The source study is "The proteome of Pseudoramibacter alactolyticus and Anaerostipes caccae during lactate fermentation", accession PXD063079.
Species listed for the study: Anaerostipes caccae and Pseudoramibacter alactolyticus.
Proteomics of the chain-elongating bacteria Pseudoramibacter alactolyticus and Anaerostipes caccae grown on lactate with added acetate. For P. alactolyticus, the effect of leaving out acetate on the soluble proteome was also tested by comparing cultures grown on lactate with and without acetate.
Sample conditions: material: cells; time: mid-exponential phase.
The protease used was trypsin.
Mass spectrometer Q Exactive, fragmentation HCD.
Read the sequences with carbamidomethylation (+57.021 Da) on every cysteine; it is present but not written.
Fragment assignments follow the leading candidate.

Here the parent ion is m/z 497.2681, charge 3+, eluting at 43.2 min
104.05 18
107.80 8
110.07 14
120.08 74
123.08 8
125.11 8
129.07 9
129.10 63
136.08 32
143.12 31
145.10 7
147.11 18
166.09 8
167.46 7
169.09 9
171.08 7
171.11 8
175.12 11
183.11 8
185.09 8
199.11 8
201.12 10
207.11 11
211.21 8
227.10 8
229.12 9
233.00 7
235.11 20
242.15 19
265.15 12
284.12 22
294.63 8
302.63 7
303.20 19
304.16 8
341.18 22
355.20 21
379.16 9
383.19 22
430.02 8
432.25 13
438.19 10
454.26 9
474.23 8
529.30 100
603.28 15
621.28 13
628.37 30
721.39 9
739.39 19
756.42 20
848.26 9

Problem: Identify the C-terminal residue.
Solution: Lysine, written K.

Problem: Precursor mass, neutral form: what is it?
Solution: (m/z − 1.00728) × 3 = 1488.782 Da.

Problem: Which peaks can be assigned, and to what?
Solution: 147.11 y(1) +K, 303.20 y(3) +GV, 432.25 y(4) +E, 529.30 y(5) +P, 265.15 y(5)^2+, 628.37 y(6) +V, 756.42 y(7) +Q, 129.10 y(1)-H2O, 739.39 y(7)-NH3, 603.28 b(6)-H2O, 284.12 internal PEG, 383.19 internal VPEG, 120.08 imm. F

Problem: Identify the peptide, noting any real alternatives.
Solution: ESGISFIQVPEGVK
Assignment confidence: 99%

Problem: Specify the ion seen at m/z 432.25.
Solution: The identity of the m/z 432.25 peak is y(4): the last 4 residues (EGVK), charge 1+.

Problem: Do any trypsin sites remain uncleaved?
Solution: Missed sites: 0.

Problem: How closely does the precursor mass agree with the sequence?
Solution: theoretical_mz=497.2681; error=0.0 ppm.